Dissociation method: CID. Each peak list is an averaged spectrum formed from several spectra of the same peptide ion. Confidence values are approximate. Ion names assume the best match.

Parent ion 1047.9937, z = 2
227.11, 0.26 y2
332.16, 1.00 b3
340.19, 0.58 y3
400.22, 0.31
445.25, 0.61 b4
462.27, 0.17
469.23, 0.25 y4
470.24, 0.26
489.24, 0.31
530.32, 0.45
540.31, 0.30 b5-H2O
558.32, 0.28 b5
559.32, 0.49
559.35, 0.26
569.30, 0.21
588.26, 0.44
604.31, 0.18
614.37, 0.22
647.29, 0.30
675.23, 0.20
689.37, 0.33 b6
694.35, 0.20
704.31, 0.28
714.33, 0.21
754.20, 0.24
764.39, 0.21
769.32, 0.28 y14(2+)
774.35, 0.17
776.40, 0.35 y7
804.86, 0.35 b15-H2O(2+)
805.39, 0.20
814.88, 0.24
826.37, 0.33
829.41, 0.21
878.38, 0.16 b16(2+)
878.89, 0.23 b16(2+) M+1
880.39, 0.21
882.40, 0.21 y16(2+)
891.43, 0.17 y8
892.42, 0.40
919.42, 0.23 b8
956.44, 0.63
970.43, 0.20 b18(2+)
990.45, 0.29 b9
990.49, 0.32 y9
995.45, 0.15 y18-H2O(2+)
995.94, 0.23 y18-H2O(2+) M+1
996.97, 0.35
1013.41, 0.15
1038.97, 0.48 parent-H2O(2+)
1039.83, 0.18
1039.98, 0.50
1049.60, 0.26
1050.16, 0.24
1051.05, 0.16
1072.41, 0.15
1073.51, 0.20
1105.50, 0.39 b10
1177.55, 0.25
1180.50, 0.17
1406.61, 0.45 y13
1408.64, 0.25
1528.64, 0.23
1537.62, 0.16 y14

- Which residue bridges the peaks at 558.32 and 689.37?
  A residue mass of 131.04, that of methionine (M), matches the observed gap of 131.05.

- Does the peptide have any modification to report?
  The answer is no.

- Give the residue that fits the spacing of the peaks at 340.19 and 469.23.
  The residue mass of glutamate (E) is 129.04, which matches the gap of 129.04.

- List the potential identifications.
  SPFIIMDDADVDHAVELAH
Est. probability: 99%